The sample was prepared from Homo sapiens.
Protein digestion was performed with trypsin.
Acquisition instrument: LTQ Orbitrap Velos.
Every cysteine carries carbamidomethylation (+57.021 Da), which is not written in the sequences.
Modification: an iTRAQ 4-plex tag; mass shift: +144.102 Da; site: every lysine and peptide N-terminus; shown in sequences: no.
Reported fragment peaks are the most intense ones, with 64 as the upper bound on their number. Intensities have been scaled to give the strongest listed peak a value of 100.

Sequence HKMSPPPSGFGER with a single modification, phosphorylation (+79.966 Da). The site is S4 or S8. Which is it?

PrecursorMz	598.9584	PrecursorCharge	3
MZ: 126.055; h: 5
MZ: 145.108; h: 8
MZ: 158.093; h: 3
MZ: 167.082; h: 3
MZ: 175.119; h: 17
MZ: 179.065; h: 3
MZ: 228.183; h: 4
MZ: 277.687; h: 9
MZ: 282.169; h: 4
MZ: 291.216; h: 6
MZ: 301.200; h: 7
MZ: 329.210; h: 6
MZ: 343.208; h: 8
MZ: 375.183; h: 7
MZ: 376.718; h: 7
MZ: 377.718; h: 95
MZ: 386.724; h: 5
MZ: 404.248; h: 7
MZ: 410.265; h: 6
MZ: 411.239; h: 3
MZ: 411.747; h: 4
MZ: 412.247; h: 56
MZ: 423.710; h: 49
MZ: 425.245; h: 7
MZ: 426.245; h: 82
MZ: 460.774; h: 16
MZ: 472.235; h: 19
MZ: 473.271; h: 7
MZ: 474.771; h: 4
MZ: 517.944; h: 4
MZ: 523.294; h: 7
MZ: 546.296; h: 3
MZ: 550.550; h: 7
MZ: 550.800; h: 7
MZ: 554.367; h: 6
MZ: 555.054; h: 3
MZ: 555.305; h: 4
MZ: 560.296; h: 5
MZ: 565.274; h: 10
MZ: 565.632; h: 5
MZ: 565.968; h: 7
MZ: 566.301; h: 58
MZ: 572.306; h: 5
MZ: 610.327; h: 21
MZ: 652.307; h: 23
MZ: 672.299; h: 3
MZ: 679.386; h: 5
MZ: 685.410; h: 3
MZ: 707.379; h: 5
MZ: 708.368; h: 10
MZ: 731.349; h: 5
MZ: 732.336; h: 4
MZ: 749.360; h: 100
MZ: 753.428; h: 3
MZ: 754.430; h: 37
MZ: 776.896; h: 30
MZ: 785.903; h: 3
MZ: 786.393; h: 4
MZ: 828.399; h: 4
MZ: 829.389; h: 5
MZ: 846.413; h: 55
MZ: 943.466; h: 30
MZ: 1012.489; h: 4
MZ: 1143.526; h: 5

The site of modification is S4; the peptide is HKMS(+79.97)PPPSGFGER. Compatible with y8 2+ at 423.710, y7 at 749.360 and y8 at 846.413: S4. Not compatible: S8.

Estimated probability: 99%
Matched peaks: 145.108: tag ion | 158.093: y1-NH3 | 175.119: y1 | 277.687: b2 2+ | 282.169: b1 | 343.208: b3 2+ | 375.183: y7 2+ | 377.718: b4-H3PO4 2+ | 404.248: internal KM | 423.710: y8 2+ | 426.245: b5-H3PO4 2+ | 472.235: y9 2+ | 474.771: b6-H3PO4 2+ | 523.294: b7-H3PO4 2+ | 554.367: b2 | 565.274: y5 | 566.301: parent-H3PO4 3+ | 652.307: y6 | 685.410: b3 | 708.368: y12-H3PO4 2+ | 731.349: y7-H2O | 732.336: y7-NH3 | 749.360: y7 | 754.430: b4-H3PO4 | 828.399: y8-H2O | 829.389: y8-NH3 | 846.413: y8 | 943.466: y9 | 1012.489: y10-H3PO4